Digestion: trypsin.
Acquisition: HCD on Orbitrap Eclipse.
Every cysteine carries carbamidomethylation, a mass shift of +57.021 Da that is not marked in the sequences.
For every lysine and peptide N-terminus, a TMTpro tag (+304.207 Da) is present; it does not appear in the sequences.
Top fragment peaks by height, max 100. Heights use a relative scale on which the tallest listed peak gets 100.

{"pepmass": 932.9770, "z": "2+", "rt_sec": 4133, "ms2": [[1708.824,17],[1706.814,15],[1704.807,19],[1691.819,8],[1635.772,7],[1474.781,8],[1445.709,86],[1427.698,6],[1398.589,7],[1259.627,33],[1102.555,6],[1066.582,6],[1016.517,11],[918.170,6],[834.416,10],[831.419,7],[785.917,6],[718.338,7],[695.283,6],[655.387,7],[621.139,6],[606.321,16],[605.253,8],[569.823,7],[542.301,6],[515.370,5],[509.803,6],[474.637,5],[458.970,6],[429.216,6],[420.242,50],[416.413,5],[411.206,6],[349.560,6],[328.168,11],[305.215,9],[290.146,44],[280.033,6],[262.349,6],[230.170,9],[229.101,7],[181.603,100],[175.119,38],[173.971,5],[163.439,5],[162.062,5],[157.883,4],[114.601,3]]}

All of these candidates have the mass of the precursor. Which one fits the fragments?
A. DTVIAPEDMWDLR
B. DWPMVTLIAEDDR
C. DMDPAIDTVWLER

B
Per candidate, the matched b and y ions number 3 for A, 10 for B and 3 for C.

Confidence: firm
Peak assignments: y1 = 175.119, y2 = 290.146, y5 = 605.253, y6 = 718.338, y7 = 831.419, y11 = 1259.627, y12 = 1445.709, b1 = 420.242, b2 = 606.321, b4 = 834.416, y12-H2O = 1427.698, b6-H2O = 1016.517, internal PM = 229.101, internal PMV = 328.168, internal PMVT = 429.216, internal PMVTL = 542.301, internal PMVTLI = 655.387, tag ion = 305.215